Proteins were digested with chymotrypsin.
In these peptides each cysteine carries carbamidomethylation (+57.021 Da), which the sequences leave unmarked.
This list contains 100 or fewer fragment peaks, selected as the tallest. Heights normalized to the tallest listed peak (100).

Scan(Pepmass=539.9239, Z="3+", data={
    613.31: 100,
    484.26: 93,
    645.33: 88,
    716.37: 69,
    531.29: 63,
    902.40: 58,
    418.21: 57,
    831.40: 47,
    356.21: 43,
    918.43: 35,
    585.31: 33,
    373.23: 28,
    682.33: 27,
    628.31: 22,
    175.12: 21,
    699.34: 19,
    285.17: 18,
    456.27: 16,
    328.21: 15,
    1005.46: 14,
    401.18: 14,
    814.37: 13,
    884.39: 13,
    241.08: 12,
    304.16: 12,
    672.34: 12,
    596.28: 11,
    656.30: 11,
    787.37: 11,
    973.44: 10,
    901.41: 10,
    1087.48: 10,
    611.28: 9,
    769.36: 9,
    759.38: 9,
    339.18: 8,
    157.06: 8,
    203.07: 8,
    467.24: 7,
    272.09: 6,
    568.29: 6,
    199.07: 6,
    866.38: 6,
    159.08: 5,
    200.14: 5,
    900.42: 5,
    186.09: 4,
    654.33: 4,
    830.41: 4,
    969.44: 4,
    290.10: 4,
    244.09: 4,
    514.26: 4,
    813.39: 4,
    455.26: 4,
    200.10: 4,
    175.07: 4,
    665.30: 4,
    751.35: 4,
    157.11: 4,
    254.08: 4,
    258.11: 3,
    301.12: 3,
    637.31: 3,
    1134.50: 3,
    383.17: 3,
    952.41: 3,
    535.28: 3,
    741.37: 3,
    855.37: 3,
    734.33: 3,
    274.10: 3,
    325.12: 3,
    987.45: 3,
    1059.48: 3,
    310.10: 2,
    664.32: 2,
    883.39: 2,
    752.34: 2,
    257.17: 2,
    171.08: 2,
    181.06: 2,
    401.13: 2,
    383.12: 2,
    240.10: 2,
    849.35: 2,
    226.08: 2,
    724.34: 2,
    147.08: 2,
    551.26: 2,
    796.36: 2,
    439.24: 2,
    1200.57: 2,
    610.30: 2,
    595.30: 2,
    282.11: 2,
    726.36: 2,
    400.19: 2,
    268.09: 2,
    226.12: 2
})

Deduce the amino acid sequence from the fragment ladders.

The precursor m/z of 539.9239 at charge 3+ translates to a neutral mass of 1616.750 Da.

Take water plus a proton (19.018) as the start and read the y series from the C-terminus:
y1 175.12: +156.10 = R
y2 304.16: +129.04 = E
y3 418.21: +114.05 = N
y4 531.29: +113.08 = L/I
y5 645.33: +114.04 = N
y6 716.37: +71.04 = A
y7 831.40: +115.03 = D
y8 918.43: +87.03 = S
y9 1005.46: +87.03 = S
y10 1134.50: +129.04 = E
Spacing between the final y ion and MH+: 483.26 = a gap (residues unknown)

b ions: N-terminus first, starting mass one proton (1.007):
b2 285.17: +284.16 = a gap, perhaps Q + R
b3 356.21: +71.04 = A
b4 484.26: +128.05 = Q
b5 613.31: +129.05 = E
b7 787.37: +174.06 = a gap consistent with S + S
b8 902.40: +115.03 = D
b9 973.44: +71.04 = A
b10 1087.48: +114.04 = N
b11 1200.57: +113.09 = L/I
Gap from the last b ion to MH+ - H2O: 399.18 = a gap (residues unknown)

These steps get as far as <284.16>AQESSDANLNER, leaving the gaps open. Each L may be isoleucine.

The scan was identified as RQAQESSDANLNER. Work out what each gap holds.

RQ weighs 284.160, for the gap of 284.16.
The whole peptide comes to 1616.750 Da, against 1616.750 measured.

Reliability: near certain
Interpreted peaks:
  147.08 SS-CO internal
  157.06 SS-H2O internal
  157.11 y1-H2O
  175.07 SS internal
  175.12 y1
  186.09 AN internal
  200.10 QA internal
  203.07 SD internal
  226.08 NE-H2O internal
  240.10 QE-H2O internal
  244.09 NE internal
  257.17 a2
  258.11 QE internal
  272.09 SSD-H2O internal
  274.10 SDA internal
  285.17 b2
  290.10 SSD internal
  301.12 DAN internal
  304.16 y2
  328.21 a3
  339.18 b3-NH3
  356.21 b3
  400.19 y3-H2O
  401.18 y3-NH3
  418.21 y3
  456.27 a4
  467.24 b4-NH3
  484.26 b4
  514.26 y4-NH3
  531.29 y4
  585.31 a5
  595.30 b5-H2O
  596.28 b5-NH3
  613.31 b5
  628.31 y5-NH3
  645.33 y5
  682.33 b6-H2O
  699.34 y6-NH3
  716.37 y6
  759.38 a7
  769.36 b7-H2O
  787.37 b7
  813.39 y7-H2O
  814.37 y7-NH3
  831.40 y7
  884.39 b8-H2O
  900.42 y8-H2O
  901.41 y8-NH3
  902.40 b8
  918.43 y8
  973.44 b9
  987.45 y9-H2O
  1005.46 y9
  1059.48 a10
  1087.48 b10
  1134.50 y10
  1200.57 b11